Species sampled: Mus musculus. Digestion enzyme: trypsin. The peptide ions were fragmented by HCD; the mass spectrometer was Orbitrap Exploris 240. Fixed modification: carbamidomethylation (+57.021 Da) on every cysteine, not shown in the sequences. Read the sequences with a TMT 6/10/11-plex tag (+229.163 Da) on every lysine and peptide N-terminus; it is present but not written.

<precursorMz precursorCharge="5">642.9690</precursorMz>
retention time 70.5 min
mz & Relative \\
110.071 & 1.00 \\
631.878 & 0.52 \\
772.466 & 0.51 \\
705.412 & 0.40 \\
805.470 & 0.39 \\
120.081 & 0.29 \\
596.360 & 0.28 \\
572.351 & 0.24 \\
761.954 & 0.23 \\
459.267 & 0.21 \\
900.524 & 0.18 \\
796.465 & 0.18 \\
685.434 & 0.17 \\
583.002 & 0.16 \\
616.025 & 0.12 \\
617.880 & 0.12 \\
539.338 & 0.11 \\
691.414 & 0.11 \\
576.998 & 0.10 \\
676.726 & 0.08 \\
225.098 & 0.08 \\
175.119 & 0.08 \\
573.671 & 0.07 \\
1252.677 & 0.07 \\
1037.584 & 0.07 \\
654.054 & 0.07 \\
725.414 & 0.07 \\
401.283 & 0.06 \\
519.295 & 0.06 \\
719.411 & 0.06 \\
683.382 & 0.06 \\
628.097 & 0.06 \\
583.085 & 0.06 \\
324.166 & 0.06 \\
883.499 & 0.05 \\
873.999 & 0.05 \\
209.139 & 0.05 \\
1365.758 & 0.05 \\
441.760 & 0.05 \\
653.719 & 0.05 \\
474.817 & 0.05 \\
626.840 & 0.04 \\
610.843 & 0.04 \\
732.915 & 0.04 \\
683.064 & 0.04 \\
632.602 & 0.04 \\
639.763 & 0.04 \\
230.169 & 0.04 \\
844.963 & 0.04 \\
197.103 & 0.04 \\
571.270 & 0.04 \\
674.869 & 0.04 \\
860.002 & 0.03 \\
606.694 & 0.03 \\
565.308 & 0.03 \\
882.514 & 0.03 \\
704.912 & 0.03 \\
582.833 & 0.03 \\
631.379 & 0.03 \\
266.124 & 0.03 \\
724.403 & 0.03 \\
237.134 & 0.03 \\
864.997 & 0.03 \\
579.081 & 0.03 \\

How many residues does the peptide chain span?
24 amino acid residues.

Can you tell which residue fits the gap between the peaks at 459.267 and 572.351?
Gap of 113.084 observed, consistent with residue mass 113.084 for leucine or isoleucine (L/I).

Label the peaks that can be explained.
- 175.119: y1 +R
- 459.267: y4 +GNI
- 572.351: y5 +L
- 685.434: y6 +L
- 772.466: y7 +S
- 900.524: y8 +Q
- 1037.584: y9 +H
- 519.295: y9²⁺
- 1252.677: y11 +SQ
- 626.840: y11²⁺
- 1365.758: y12 +I
- 683.382: y12²⁺
- 732.915: y13²⁺ +V
- 844.963: y15²⁺ +SH
- 401.283: b3²⁺ +ITK
- 474.817: b4²⁺ +F
- 539.338: b5²⁺ +E
- 596.360: b6²⁺ +N
- 631.878: b7²⁺ +A
- 705.412: b8²⁺ +F
- 761.954: b9²⁺ +L
- 805.470: b10²⁺ +S
- 873.999: b11²⁺ +H
- 583.002: b11³⁺
- 616.025: b12³⁺ +V
- 653.719: b13³⁺ +I
- 725.414: b15³⁺ +SQ
- 882.514: y8-H2O
- 883.499: y8-NH3
- 441.760: y8-H2O²⁺
- 674.869: y12-NH3²⁺
- 724.403: y13-NH3²⁺
- 796.465: b10-H2O²⁺
- 864.997: b11-H2O²⁺
- 197.103: internal SH-CO
- 209.139: internal HV-CO
- 225.098: internal SH
- 237.134: internal HV
- 266.124: internal QH
- 324.166: internal SHV
- 110.071: Imm-H
- 120.081: Imm-F
- 230.169: intact tag
- 654.054: b13³⁺ isotope

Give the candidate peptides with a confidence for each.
{"ITKFENAFLSHVISQHQSLLGNIR": 0.99}

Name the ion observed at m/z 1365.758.
The peak at m/z 1365.758 belongs to y12, i.e. the last 12 residues (ISQHQSLLGNIR), charge 1+.